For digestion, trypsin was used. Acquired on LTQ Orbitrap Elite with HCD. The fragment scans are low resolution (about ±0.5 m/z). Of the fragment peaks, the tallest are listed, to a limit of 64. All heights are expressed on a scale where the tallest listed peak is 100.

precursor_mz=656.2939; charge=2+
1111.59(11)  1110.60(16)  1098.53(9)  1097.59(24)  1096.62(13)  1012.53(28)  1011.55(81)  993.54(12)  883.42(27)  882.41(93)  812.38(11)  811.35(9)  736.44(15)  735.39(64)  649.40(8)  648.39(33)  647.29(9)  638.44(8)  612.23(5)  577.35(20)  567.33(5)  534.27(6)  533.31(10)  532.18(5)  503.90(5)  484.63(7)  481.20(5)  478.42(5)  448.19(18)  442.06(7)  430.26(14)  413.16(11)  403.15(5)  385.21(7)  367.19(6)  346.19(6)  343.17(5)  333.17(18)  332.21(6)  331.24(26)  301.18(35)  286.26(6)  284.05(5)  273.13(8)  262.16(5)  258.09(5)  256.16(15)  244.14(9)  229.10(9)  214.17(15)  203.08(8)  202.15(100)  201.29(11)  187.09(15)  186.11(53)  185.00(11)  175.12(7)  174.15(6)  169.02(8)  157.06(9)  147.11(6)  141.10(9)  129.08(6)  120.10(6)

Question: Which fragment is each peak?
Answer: 175.12: y(1) +R; 262.16: y(2) +S; 333.17: y(3) +A; 448.19: y(4) +D; 648.39: y(6) +AE; 735.39: y(7) +S; 882.41: y(8) +F; 1011.55: y(9) +E; 1110.60: y(10) +V; 202.15: b(2) +SN; 301.18: b(3) +V; 430.26: b(4) +E; 244.14: y(2)-H2O; 993.54: y(9)-H2O; 185.00: b(2)-NH3; 284.05: b(3)-NH3; 413.16: b(4)-NH3; 174.15: a(2); 273.13: a(3); 577.35: y(5) or b(5); 120.10: immonium F; 649.40: y(6) isotope; 736.44: y(7) isotope; 883.42: y(8) isotope; 1012.53: y(9) isotope; 1111.59: y(10) isotope

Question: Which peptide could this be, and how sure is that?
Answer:
1. SNVEFSAEDASR - near certain, 99%

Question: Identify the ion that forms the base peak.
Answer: mz=202.15; ion=b(2); description=the first 2 residues (SN), charge 1+

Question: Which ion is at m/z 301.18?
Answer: m/z 301.18 is due to b(3), that is, the first 3 residues (SNV), charge 1+.

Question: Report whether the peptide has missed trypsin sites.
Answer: No, none.